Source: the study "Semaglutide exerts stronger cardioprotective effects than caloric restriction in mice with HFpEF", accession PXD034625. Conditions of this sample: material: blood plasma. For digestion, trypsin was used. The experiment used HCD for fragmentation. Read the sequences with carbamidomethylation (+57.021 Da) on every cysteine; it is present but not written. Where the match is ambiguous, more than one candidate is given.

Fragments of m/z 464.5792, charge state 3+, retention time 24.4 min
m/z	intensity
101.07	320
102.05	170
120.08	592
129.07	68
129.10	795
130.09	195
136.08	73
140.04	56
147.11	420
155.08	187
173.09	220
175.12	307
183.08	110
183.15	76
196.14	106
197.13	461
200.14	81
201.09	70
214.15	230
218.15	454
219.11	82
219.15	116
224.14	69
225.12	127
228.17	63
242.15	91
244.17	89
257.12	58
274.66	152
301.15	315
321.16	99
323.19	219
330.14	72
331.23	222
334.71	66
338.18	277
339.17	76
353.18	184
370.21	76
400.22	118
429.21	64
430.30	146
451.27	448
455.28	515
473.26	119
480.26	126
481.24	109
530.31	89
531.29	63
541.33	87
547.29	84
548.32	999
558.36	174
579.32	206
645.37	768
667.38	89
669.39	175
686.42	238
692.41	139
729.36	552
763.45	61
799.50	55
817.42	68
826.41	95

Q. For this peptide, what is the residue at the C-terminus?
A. That is arginine (R).

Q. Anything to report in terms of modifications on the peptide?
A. No modifications to list.

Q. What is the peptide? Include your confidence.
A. EAFVKGDPPIYR [90%]

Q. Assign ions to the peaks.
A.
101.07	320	none
102.05	170	a(1)
120.08	592	immonium F
129.07	68	none
129.10	795	none
130.09	195	none
136.08	73	immonium Y
140.04	56	none
147.11	420	none
155.08	187	none
173.09	220	a(2)
175.12	307	y(1)
183.08	110	b(2)-H2O
183.15	76	none
196.14	106	none
197.13	461	none
200.14	81	none
201.09	70	b(2)
214.15	230	none
218.15	454	none
219.11	82	AF internal
219.15	116	none
224.14	69	none
225.12	127	none
228.17	63	VK internal
242.15	91	none
244.17	89	none
257.12	58	none
274.66	152	y(4)^2
301.15	315	KGD internal
321.16	99	y(2)-NH3
323.19	219	y(5)^2
330.14	72	b(3)-H2O
331.23	222	none
334.71	66	none
338.18	277	y(2)
339.17	76	none
353.18	184	none
370.21	76	none
400.22	118	VKGD internal
429.21	64	b(4)-H2O
430.30	146	none
451.27	448	y(3)
455.28	515	none
473.26	119	y(8)^2
480.26	126	none
481.24	109	none
530.31	89	y(4)-H2O
531.29	63	y(4)-NH3
541.33	87	none
547.29	84	none
548.32	999	y(4)
558.36	174	none
579.32	206	none
645.37	768	y(5)
667.38	89	none
669.39	175	none
686.42	238	none
692.41	139	none
729.36	552	b(7)-H2O
763.45	61	none
799.50	55	none
817.42	68	y(7)
826.41	95	b(8)-H2O
Probably mixed in: QLQQVIAK, 2+, precursor 464.28. Ions: 147.11 [y(1)], 218.15 [y(2)], 242.15 [b(2)], 331.23 [y(3)], 370.21 [b(3)], 430.30 [y(4)], 558.36 [y(5)], 686.42 [y(6)], 799.50 [y(7)]